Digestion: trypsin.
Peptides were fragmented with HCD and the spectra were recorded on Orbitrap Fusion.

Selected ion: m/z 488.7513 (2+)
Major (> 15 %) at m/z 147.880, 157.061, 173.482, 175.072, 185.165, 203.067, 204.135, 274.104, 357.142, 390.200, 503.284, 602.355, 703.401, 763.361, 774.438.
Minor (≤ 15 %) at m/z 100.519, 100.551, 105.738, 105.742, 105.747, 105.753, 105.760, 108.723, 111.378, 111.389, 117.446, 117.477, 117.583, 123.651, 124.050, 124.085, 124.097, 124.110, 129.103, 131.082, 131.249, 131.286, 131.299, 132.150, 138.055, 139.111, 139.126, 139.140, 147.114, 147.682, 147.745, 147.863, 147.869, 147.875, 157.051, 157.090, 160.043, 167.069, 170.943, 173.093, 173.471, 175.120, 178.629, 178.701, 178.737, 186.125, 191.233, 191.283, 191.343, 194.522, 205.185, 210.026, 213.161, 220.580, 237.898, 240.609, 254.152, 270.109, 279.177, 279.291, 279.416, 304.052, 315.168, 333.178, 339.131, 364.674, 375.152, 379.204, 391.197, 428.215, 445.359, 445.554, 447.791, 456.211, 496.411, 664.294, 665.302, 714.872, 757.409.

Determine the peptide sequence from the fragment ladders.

Taking the precursor at m/z 488.7513 with its charge of 2+, we get a neutral mass of 975.488 Da.

y series from the C-terminal end, starting value H2O + H+ (19.018):
y1 147.114: +128.096 = K
y2 204.135: +57.021 = G
y3 333.178: +129.043 = E
y4 390.200: +57.022 = G
y5 503.284: +113.084 = L/I
y6 602.355: +99.071 = V
y7 703.401: +101.046 = T
y8 774.438: +71.037 = A
What remains between the final y ion and the whole peptide (MH+)? 202.06 = a mass that would fit D + S

Beginning at a proton (1.007), read the b ions from the N-terminus:
b2 203.067: +202.060 = a mass that would fit A + M, or D + S
b3 274.104: +71.037 = A
b4 375.152: +101.048 = T

The steps fix <gap 202.060>ATVLGEGK, where a mass stands for residues that they leave open. Mass does not tell L from I, so L stands for either.

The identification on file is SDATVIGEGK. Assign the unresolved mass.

202.060 Da is SD, whose residues add up to 202.059.
Whole peptide: calculated 975.487 Da, measured 975.488.

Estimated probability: 0.99
Peak identities: 129.103 y1-H2O; 147.114 y1; 173.093 internal AT; 175.072 a2; 185.165 internal VI-CO; 186.125 y2-H2O; 203.067 b2; 204.135 y2; 213.161 internal VI; 274.104 b3; 315.168 y3-H2O; 333.178 y3; 357.142 b4-H2O; 375.152 b4; 390.200 y4; 456.211 b5-H2O; 503.284 y5; 602.355 y6; 703.401 y7; 757.409 y8-NH3; 774.438 y8